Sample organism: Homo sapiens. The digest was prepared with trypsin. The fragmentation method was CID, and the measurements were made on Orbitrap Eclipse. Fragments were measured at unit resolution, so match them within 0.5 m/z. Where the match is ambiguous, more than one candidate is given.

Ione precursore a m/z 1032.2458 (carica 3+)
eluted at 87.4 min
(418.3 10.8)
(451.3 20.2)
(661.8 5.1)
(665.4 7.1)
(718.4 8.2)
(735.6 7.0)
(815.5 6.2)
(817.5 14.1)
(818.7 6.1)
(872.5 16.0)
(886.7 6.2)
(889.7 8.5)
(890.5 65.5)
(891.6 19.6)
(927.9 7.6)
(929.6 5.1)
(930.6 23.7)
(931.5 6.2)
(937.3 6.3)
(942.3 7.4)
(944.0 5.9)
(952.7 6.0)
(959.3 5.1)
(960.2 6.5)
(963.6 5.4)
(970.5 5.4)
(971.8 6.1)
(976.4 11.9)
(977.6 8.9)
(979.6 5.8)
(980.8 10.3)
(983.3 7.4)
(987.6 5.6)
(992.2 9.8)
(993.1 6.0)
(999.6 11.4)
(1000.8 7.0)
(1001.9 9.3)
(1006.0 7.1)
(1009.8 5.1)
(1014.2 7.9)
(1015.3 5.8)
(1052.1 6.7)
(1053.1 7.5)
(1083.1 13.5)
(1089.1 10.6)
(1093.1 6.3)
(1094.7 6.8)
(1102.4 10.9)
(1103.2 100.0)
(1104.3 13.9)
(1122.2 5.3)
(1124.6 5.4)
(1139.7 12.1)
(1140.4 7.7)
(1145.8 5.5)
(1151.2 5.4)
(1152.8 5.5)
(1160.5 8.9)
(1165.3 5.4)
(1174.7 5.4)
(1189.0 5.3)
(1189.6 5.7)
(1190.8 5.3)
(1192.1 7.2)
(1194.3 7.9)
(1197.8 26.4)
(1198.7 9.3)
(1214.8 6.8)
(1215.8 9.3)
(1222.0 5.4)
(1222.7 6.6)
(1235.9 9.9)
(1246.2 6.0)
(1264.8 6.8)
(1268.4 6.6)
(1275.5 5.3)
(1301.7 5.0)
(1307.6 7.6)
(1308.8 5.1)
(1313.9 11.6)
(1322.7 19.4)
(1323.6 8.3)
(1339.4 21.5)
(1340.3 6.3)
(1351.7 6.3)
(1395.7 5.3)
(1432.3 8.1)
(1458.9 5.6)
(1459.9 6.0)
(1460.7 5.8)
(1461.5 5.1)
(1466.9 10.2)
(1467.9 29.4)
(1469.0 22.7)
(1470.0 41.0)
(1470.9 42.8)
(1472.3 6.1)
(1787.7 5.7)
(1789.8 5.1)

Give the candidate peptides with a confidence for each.
1) [TMTpro]-IWNVIYEENC[Carbamidomethyl]FK[TMTpro]PQTIK[TMTpro]	99%

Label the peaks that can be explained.
y1 +K[TMTpro] at 451.3; y3 +TI at 665.4; y5 +PQ at 890.5; y7 +FK[TMTpro] at 1470.0; y8 2+ +C[Carbamidomethyl] at 815.5; y10 2+ +EN at 937.3; y11 2+ +E at 1001.9; y12 2+ +Y at 1083.1; y13 2+ +I at 1139.7; y15 2+ +NV at 1246.2; y16 2+ +W at 1339.4; b1 +[TMTpro]-I at 418.3; b3 +WN at 718.4; b4 +V at 817.5; b5 +I at 930.6; b7 +YE at 1222.7; b8 +E at 1351.7; b12 2+ at 1103.2; b14 2+ +PQ at 1215.8; b16-H2O 2+ at 1313.9; y9 2+ or y5-H2O at 872.5; b16 2+ or y6 at 1322.7; y5 isotope at 891.6; b5 isotope at 931.5; y7 isotope at 1470.9

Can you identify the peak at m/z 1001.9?
m/z 1001.9 is assigned as y11 2+, that is, the last 11 residues (EENCFKPQTIK), charge 2+.

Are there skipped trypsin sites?
Count: 0.